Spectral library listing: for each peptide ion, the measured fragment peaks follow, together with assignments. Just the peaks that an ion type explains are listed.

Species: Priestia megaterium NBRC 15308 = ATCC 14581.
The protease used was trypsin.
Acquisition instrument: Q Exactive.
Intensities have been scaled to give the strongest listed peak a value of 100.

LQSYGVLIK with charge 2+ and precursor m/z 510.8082
72.081 21 imm(V)
84.045 3 imm(Q-NH3)
84.081 8 imm(K-NH3)
86.097 100 imm(L/I)
101.071 2 imm(Q)
129.102 8 y1-H2O
130.086 7 y1-NH3
136.076 5 imm(Y)
147.113 9 y1
185.165 21 int VL-CO
213.160 9 int VL
225.123 8 b2-NH3
242.150 5 b2
260.197 2 y2
270.182 2 int GVL
308.122 1 int SYG
373.280 1 y3
445.262 2 y8-H2O^2
529.372 2 y5
779.464 2 y7
P(correct): 0.98

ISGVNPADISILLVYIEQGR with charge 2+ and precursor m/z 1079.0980
183.112 6 b2-H2O
201.123 14 b2
214.118 9 int VN
240.133 7 b3-H2O
244.129 16 int SGV
258.144 6 b3
271.140 12 int GVN
284.124 67 int PAD
360.198 36 y3
397.209 17 int PADI
398.167 13 int NPAD
454.234 12 b5-NH3
489.240 18 y4
602.325 10 y5
765.390 88 y6
864.463 44 y7
977.547 53 y8
1090.628 63 y9
1203.715 13 y10
1290.744 100 y11
1403.833 43 y12
1686.932 95 y15
P(correct): 0.99

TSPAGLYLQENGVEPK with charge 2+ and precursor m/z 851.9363
129.102 39 y1-H2O
130.086 13 y1-NH3
136.075 27 imm(Y)
141.102 48 int PA-CO
147.113 14 y1
161.092 7 a2
169.097 56 int PA
171.076 8 b2-H2O
185.092 7 int SP
189.088 4 b2
226.118 97 int PAG
226.154 24 y2-H2O
242.149 10 int LQ
244.165 100 y2
249.160 5 int LY-CO
268.128 8 b3-H2O
271.141 6 int NGV
277.154 10 int LY
334.177 10 int GLY
339.165 9 b4-H2O
339.202 32 int PAGL
355.197 69 y3-H2O
373.209 6 y3
502.265 18 int PAGLY
509.271 14 b6-H2O
529.294 15 y5
643.338 25 y6
754.363 8 y7-H2O
772.386 22 y7
883.410 16 y8-NH3
900.440 19 y8
1013.529 32 y9
1176.593 39 y10
1346.692 11 y12
P(correct): 0.99

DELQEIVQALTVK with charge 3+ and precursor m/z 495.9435
129.102 37 y1-H2O
130.086 37 y1-NH3
147.113 40 y1
157.133 8 int AL-CO
185.128 5 int AL
187.144 14 int LT-CO
197.128 24 int LT-H2O
200.103 7 int QA
215.139 7 int LT
217.082 51 a2
228.134 20 int VQ
240.097 16 int QE-H2O
242.149 38 int LQ
245.077 100 b2
246.180 19 y2
258.108 33 int QE
268.165 24 int ALT-H2O
286.176 14 int ALT
299.171 9 int VQA
313.187 5 int QAL
321.204 15 y6-H2O^2
347.228 37 y3
353.182 13 int ELQ-H2O
358.160 27 b3
371.192 26 int ELQ
442.302 8 y4-H2O
460.314 16 y4
486.219 20 b4
531.352 36 y5
615.259 26 b5
641.394 14 y6-H2O
642.384 39 y6-NH3
659.404 23 y6
758.478 19 y7
P(correct): 0.99

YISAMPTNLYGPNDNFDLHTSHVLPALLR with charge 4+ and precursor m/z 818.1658
249.159 74 a2
277.154 16 b2
282.181 6 int LPA
290.118 7 int SAM
295.140 17 int PTN-H2O
313.151 33 int PTN
327.129 5 int PND
346.176 15 b3-H2O
364.186 7 b3
391.197 5 int NLY
417.213 10 b4-H2O
426.235 21 int PTNL
472.323 4 y4
552.351 7 y5-NH3
569.376 100 y5
589.300 5 int PTNLY
682.461 55 y6
781.529 33 y7
918.588 36 y8
1005.620 47 y9
1106.668 60 y10
1225.717 14 y11-H2O
1243.729 53 y11
1338.800 10 y12-H2O
1356.814 48 y12
1471.844 14 y13
1618.907 11 y14
1715.928 5 y15-NH3
1732.949 24 y15
1829.969 6 y16-H2O
1944.994 6 y17-NH3
2041.063 9 y18-H2O
2059.074 28 y18
2099.077 15 y19-NH3
2116.093 44 y19
2262.132 10 y20-NH3
2279.156 22 y20
P(correct): 0.99